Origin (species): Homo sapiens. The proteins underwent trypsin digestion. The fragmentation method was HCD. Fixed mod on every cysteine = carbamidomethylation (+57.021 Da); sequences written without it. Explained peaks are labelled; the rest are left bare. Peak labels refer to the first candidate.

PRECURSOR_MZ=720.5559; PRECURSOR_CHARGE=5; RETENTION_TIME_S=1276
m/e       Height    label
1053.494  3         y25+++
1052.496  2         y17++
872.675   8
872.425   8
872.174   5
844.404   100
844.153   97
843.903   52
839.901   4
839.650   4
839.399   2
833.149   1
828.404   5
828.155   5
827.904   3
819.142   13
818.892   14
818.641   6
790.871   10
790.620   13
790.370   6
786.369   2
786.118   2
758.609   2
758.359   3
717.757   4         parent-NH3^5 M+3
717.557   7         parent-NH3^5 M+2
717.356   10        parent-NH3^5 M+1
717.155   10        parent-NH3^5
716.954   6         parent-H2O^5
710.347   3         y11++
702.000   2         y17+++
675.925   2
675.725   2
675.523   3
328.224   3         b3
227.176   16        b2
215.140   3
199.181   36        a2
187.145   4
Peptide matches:
1. LITLEEEM(ox)TKYKPESEELTAERITEFCHR (prob. 60%)
2. something else (prob. 40%)